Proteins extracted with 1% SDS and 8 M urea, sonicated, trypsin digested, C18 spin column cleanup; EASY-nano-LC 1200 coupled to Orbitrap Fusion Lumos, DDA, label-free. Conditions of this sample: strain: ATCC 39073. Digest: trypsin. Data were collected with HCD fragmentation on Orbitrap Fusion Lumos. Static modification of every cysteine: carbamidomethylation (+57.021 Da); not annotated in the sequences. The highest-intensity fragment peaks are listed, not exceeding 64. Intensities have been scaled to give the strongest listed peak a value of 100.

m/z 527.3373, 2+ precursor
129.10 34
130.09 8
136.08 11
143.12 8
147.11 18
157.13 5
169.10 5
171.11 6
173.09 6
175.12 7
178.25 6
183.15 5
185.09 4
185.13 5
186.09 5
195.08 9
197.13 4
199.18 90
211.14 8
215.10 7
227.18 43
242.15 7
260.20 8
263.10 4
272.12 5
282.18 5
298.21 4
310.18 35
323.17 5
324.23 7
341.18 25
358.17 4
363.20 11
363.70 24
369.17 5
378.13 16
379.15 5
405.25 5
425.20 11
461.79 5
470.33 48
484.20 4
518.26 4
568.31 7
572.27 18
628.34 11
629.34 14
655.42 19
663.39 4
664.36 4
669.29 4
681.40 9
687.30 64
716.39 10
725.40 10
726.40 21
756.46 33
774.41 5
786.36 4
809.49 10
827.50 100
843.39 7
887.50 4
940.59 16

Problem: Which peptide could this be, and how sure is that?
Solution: ILATGQPLIK
Assignment confidence: almost certain, 99%

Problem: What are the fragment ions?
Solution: y1 147.11; y2 260.20; y4 470.33; y6 655.42; y7 756.46; y8 827.50; y9 940.59; b2 227.18; b3 298.21; b7 681.40; y1-H2O 129.10; y1-NH3 130.09; y8-H2O 809.49; y8-H2O 2+ 405.25; y9-H2O 2+ 461.79; b7-H2O 663.39; b7-NH3 664.36; a2 199.18; LA-CO internal 157.13; AT internal 173.09; PL-CO internal 183.15; LA internal 185.13; GQ internal 186.09; PL internal 211.14; PLI internal 324.23; ATGQ internal 358.17

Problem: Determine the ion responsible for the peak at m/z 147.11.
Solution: m/z 147.11 is due to y1, that is, the last residue (K), charge 1+.

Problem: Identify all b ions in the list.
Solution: b2, b3 and b7.